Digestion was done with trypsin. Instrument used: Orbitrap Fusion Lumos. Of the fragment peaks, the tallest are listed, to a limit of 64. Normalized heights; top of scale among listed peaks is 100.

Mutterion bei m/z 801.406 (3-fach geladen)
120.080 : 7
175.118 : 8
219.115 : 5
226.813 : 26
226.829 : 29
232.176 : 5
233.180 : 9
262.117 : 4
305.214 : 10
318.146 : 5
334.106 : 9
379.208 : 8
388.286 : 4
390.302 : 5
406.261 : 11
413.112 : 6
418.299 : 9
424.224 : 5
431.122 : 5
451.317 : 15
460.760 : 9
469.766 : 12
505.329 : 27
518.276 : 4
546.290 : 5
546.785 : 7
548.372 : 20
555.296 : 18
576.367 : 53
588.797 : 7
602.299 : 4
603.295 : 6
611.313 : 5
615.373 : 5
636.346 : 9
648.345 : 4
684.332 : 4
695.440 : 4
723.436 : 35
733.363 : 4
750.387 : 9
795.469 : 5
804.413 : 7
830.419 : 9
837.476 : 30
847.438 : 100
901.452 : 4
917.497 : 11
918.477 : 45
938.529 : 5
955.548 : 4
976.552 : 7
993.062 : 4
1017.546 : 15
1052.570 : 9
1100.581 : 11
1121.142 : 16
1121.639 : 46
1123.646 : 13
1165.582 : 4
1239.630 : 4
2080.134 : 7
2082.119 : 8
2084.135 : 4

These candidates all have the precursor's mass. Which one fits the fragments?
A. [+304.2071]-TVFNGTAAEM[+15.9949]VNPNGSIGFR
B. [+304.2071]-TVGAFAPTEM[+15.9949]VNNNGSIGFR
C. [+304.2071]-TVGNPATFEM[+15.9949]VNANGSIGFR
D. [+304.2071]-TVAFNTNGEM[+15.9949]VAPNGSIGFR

(D)
Match counts for b and y ions: 8 for A, 6 for B, 6 for C and 15 for D.

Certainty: near certain, 99%
Explained peaks:
* 120.080 = F immonium
* 175.118 = y1
* 262.117 = int FN
* 305.214 = whole tag
* 318.146 = int M[+15.9949]VA
* 334.106 = int GEM[+15.9949]
* 379.208 = y3
* 406.261 = b1
* 424.224 = y8^2+
* 505.329 = b2
* 548.372 = a3
* 576.367 = b3
* 636.346 = y6
* 695.440 = a4
* 723.436 = b4
* 733.363 = y7-NH3
* 750.387 = y7
* 830.419 = y8-NH3
* 837.476 = b5
* 847.438 = y8
* 901.452 = y9-NH3
* 918.477 = y9
* 938.529 = b6
* 1017.546 = y10
* 1052.570 = b7
* 1100.581 = y11-CH4SO